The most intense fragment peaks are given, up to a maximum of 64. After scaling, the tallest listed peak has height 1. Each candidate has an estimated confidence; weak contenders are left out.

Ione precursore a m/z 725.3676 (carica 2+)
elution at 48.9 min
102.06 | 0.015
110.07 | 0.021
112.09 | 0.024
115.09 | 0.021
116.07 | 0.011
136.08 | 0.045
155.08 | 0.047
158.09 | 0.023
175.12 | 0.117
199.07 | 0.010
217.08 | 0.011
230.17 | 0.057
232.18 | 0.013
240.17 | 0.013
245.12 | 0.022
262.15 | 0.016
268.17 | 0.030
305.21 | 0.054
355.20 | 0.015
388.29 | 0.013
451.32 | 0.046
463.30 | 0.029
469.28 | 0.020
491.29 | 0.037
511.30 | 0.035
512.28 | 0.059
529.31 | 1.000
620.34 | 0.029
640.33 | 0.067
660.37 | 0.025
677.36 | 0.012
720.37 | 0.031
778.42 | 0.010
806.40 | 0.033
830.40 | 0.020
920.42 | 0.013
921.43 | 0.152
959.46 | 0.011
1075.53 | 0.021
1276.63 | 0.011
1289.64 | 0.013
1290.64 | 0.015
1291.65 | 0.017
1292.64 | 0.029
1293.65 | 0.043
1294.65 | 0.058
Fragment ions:
102.06  imm. E
112.09  imm. R-NH3
155.08  int(PG)
158.09  y(1)-NH3
175.12  y(1)
245.12  y(2)-NH3
262.15  y(2)
268.17  int(PGI)
305.21  tag ion
355.20  int(PGIS)
463.30  a(1)
491.29  b(1)
511.30  y(5)-H2O
512.28  y(5)-NH3
529.31  y(5)
620.34  b(2)
677.36  b(3)
806.40  b(4)
830.40  y(8)
921.43  b(5)
Ranking:
- (tmtpro)-WEGEDPGISR, probability 0.99
Mass error: -1.0 ppm
Backbone bonds with an ion: 7 of 9
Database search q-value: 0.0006
From protein: Protein EMSY-LIKE 3 (EML3, F4K2F0)
Location: 280-289
Measured neutral mass: 1448.721 Da

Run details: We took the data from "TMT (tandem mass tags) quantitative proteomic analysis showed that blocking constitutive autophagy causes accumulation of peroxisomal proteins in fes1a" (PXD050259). Material from Arabidopsis thaliana was analysed. Recorded for this sample: material: seedlings; medium: MS solid medium. The proteins had been digested by trypsin. The instrument in this experiment was Q Exactive HF; ions were fragmented by HCD.